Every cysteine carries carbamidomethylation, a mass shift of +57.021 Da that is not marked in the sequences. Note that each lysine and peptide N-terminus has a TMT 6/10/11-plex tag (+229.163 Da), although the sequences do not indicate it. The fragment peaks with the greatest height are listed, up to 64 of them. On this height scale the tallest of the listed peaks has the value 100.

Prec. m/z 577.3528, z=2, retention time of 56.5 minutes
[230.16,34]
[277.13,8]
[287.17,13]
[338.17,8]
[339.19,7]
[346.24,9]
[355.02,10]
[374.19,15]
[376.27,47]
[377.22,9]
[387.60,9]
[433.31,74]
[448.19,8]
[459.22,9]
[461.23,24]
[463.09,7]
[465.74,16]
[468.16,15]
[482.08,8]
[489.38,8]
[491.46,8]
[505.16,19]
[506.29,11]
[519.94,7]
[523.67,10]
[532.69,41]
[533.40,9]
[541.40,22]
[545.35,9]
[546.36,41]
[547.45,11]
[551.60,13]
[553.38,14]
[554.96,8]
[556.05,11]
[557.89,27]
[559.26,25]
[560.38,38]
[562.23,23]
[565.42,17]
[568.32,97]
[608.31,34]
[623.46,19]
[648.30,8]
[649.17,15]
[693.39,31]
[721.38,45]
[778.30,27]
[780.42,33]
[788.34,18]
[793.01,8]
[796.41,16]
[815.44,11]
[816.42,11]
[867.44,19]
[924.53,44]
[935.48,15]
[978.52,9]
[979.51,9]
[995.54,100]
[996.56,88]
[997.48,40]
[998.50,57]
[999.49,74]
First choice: GSSFLGK (near certain, 99%)
PTMs: only the fixed ones | Formula: C47[13C]8H90N10[15N]2O14 | Calculated monoisotopic mass: 1152.6909 Da | Error: +0.2 ppm | Explained intensity: 35% | Bond coverage: 6 of 6 | Species: Homo sapiens
Annotation: 287.17: b1, 346.24: a2, 374.19: b2, 376.27: y1, 377.22: y1 iso1, 433.31: y2, 461.23: b3, 546.36: y3, 547.45: y3 iso1, 568.32: prec-H2O(2+), 608.31: b4, 693.39: y4, 721.38: b5, 778.30: b6, 780.42: y5, 867.44: y6

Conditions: Organism of origin: Homo sapiens. Recorded for this sample: run type: fraction series; strain: Jurkat; material: cells; health: T-cell acute lymphoblastic leukemia cell line; time: 4 hours; tmt channels: vehicle (DMSO) x3, ALV1 1 µM, ALV2 1 µM; fraction: 1. Enzyme: trypsin. Instrument and fragmentation method: Orbitrap Fusion Lumos, CID. The fragment scans are low resolution (about ±0.5 m/z).